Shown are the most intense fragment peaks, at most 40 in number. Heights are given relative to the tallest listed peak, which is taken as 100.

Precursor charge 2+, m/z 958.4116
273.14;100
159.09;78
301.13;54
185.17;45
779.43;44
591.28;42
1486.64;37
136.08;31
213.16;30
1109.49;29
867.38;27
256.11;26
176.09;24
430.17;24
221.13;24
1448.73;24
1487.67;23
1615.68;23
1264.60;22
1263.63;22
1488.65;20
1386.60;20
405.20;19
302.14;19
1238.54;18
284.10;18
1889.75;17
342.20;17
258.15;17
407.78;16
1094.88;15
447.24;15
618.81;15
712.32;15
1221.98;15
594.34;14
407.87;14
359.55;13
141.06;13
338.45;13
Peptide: NWETFENQFEWEEK 99%
PTMs: none | Elemental formula: C88H114N20O29 | Mass error: +1.4 ppm | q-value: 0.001 | Protein match: Eukaryotic translation initiation factor 3 subunit B (PF3D7_0517700, Q8I3T1) | Position in protein: 687-700 | Precursor neutral mass: 1914.809 Da
Assigned peaks:
imm(W)	159.09
y2-18	258.15
a2	273.14
b2-17	284.10
b2	301.13
y3	405.20
b3	430.17
y4	591.28
y6	867.38
y8	1109.49
y9	1238.54
y11	1486.64
y12	1615.68

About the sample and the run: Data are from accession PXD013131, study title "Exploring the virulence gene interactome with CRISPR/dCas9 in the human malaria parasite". The sample was prepared from Plasmodium falciparum 3D7. Formaldehyde cross-linked ring-stage parasites, nuclear chromatin sonicated, anti-HA immunoprecipitation of dCas9-3HA, on-bead trypsin/LysC digestion, C18 StageTip desalting; nanoLC-MS/MS data-dependent label-free on Q Exactive HF-X. Conditions of this sample: strain: 3D7. Digestion of the proteins employed trypsin. Spectra were recorded on Q Exactive HF-X using HCD fragmentation.